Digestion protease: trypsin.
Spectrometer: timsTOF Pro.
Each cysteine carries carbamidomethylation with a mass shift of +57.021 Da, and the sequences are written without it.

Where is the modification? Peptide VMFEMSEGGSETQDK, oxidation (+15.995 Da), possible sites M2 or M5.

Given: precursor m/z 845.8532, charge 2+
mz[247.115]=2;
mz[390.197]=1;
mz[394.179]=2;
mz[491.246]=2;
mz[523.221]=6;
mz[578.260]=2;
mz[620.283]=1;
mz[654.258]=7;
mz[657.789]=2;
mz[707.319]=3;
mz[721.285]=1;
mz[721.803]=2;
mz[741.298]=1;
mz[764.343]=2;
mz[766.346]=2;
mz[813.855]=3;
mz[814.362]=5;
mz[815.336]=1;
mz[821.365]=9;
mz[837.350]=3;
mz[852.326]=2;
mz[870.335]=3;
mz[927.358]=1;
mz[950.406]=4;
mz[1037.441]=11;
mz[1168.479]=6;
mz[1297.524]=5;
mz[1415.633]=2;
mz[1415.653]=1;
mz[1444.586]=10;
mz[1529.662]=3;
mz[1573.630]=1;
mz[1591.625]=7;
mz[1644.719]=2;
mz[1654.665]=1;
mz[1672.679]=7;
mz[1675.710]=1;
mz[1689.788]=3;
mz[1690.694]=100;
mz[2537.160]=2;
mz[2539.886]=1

Answer: M2 (VM[+15.9949]FEMSEGGSETQDK). Checked against b4 at 523.221, y11 at 1168.479 and y13 at 1444.586: M2 fits, no fit for M5.

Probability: 99%
What each peak is: 390.197 [y3 +QDK], 491.246 [y4 +T], 620.283 [y5 +E], 707.319 [y6 +S], 764.343 [y7 +G], 821.365 [y8 +G], 950.406 [y9 +E], 1037.441 [y10 +S], 1168.479 [y11 +M], 1297.524 [y12 +E], 1444.586 [y13 +F], 1591.625 [y14 +M[+15.9949]], 247.115 [b2 +VM[+15.9949]], 394.179 [b3 +F], 523.221 [b4 +E], 654.258 [b5 +M], 741.298 [b6 +S], 870.335 [b7 +E], 927.358 [b8 +G], 1573.630 [y14-H2O], 852.326 [b7-H2O], 813.855 [p-CH4SO^2], 1690.694 [p], 814.362 [p-CH4SO^2 iso1]